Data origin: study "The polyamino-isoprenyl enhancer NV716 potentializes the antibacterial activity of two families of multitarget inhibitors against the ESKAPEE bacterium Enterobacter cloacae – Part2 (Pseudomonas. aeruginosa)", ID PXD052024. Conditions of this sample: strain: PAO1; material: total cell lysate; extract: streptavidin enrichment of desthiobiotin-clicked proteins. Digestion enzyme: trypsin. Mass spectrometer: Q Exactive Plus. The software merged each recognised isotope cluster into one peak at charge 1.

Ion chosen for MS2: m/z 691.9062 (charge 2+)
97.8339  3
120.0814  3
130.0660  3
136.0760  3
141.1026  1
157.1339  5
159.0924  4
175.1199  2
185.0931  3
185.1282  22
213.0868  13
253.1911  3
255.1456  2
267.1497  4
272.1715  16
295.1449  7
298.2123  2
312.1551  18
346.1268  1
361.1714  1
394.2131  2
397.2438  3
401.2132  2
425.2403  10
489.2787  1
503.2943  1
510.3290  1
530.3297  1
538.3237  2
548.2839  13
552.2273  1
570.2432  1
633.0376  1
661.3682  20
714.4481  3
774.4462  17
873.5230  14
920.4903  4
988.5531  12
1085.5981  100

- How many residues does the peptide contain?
  Its length is 12 residues.

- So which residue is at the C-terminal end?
  R, arginine.

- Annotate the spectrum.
  imm F = 120.0814, a_2 = 157.1339, y_1 = 175.1199, internal PD-28 = 185.0931, b_2 = 185.1282, internal PD = 213.0868, y_2-17 = 255.1456, y_2 = 272.1715, b_3 = 298.2123, internal PDV = 312.1551, y_3 = 401.2132, internal IPDV = 425.2403, internal PDVIL = 538.3237, y_4 = 548.2839, y_5 = 661.3682, y_6 = 774.4462, y_7 = 873.5230, y_8 = 988.5531, y_9 = 1085.5981

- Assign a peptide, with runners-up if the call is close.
  LAIPDVILFEPR (prob. 99%)